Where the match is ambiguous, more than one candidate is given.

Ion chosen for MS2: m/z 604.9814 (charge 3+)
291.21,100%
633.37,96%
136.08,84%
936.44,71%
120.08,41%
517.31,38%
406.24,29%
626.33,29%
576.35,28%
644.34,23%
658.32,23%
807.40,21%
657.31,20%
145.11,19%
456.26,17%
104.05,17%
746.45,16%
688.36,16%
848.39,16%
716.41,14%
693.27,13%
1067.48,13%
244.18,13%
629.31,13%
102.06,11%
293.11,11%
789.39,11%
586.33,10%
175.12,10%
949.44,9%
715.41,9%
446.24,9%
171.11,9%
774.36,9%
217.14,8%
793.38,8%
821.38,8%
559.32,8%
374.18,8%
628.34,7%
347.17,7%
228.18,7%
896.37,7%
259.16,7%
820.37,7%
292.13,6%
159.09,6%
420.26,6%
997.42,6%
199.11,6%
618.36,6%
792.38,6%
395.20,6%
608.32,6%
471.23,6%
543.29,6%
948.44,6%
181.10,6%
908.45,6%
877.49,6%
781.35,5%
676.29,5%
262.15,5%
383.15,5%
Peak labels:
291.21 y1
406.24 y2
576.35 y4
633.37 y5
746.45 y6
877.49 y7
244.18 b1
456.26 b3
543.29 b4
644.34 b5
807.40 b6
936.44 b7
1067.48 b8
559.32 y4-17
626.33 b5-18
789.39 b6-18
908.45 a7
171.11 internal-IG
293.11 internal-YE
693.27 internal-PDSTYE
102.06 E immonium
104.05 M immonium
136.08 Y immonium
145.11 tag ion
Suggested sequence: [iTRAQ4plex]-VPDSTYEMIGGLDK[iTRAQ4plex]
Match confidence: 0.99
Other candidates: none
Molecular formula: C74[13C]6H129N17[15N]2O26S
Mass error: +0.3 ppm
Backbone bonds with an ion: 11 of 13
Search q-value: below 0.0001
Source protein: 26S proteasome regulatory subunit 8 (Psmc5, P62196)
Position in protein: 143-156
Organism: Mus musculus
Neutral mass: 1811.922 Da

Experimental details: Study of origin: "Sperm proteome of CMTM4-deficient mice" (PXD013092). The sample material stems from Mus musculus. Sample conditions: material: sperm; itraq mix: Cmtm4 knockout and wild type. Enzyme: trypsin. Analysis was carried out on Q Exactive.